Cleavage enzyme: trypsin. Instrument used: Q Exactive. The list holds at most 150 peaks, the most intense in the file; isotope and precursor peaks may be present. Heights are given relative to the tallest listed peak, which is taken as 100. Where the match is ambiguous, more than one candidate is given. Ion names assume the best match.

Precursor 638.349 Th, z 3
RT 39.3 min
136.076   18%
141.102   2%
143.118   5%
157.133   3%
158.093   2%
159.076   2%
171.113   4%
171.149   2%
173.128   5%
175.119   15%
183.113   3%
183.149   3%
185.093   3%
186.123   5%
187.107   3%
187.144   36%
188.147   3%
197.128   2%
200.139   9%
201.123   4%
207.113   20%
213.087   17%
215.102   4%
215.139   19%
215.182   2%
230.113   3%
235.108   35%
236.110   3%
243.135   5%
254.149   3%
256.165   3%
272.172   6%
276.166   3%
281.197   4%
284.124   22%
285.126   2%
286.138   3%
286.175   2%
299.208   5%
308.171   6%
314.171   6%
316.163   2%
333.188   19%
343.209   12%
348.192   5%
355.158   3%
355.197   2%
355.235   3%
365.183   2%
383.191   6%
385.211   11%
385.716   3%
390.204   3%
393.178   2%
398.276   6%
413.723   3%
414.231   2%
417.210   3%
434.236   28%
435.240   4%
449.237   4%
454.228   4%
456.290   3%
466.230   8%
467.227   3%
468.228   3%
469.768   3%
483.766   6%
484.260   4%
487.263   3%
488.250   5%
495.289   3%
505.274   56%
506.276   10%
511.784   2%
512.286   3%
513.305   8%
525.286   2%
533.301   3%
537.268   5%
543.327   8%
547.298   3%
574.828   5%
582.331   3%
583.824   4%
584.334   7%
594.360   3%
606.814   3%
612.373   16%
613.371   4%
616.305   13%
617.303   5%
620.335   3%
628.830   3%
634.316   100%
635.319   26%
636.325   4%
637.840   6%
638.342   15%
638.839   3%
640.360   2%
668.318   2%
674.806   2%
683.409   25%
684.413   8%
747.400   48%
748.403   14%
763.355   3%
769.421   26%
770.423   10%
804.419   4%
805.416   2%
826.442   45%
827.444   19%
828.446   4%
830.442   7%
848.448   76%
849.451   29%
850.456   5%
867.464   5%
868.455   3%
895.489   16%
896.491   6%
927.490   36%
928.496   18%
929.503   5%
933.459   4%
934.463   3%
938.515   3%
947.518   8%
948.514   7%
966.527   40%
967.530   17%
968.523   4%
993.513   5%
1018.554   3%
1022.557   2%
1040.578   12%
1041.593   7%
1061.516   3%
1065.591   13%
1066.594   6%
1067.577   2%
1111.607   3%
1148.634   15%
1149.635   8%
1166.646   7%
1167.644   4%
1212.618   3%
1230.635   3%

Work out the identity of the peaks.
y1 +R = 175.119, y2 +T = 276.166, y3 +G = 333.188, y4 +T = 434.236, y5 +A = 505.274, y6 +E = 634.316, y7 +I = 747.400, y8 +T = 848.448, y9 +V = 947.518, y10 +A = 1018.554, y12 +PD = 1230.635, b2 +AK = 200.139, b3 +V = 299.208, b4 +V = 398.276, b5 +D = 513.305, b6 +V = 612.373, b7 +A = 683.409, b9 +PD = 895.489, b10 +A = 966.527, b10^2+ = 483.766, b11 +V = 1065.591, b11^2+ = 533.301, b12 +T = 1166.646, b12^2+ = 583.824, y1-NH3 = 158.093, y3-NH3 = 316.163, y4-NH3 = 417.210, y5-H2O = 487.263, y5-NH3 = 488.250, y6-H2O = 616.305, y8-H2O = 830.442, y12-H2O = 1212.618, y12-H2O^2+ = 606.814, b2-NH3 = 183.113, b3-H2O = 281.197, b3-H2O^2+ = 141.102, b5-H2O = 495.289, b6-H2O = 594.360, b12-H2O = 1148.634, int. VA-CO = 143.118, int. TG = 159.076, int. VA = 171.113, int. VT-CO = 173.128, int. PD-CO = 185.093, int. VD-CO = 187.107, int. TI-CO = 187.144, int. TI-H2O = 197.128, int. VT = 201.123, int. PD = 213.087, int. VD = 215.102, int. TI = 215.139, int. ATG = 230.113, int. IE = 243.135, int. APD = 284.124, int. DVA = 286.138, int. VVD = 314.171, int. APDA = 355.158, int. DVAP = 383.191, int. VDVA = 385.211, int. TI-CO isotope = 188.147, int. APD isotope = 285.126, y4 isotope = 435.240, y5 isotope = 506.276, b6 isotope = 613.371, y6-H2O isotope = 617.303, y6 isotope = 635.319, y6 2nd isotope = 636.325, b7 isotope = 684.413, y7 isotope = 748.403, y8 isotope = 849.451, y8 2nd isotope = 850.456, b9 isotope = 896.491, y9 isotope = 948.514, b10 isotope = 967.530, b11 isotope = 1066.594, b12-H2O isotope = 1149.635, b12 isotope = 1167.644

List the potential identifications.
AKVVDVAPDAVTIEATGTR (confidence 99%)
Another precursor seems to contribute: YALTGPESLPAR, 2+, precursor 637.84. Ions: b2 = 235.108, y3 = 343.209, b3 = 348.192, b4 = 449.237, y4 = 456.290, y5 = 543.327, y7 = 769.421, y8 = 826.442, y9 = 927.490, y10 = 1040.578, y11 = 1111.607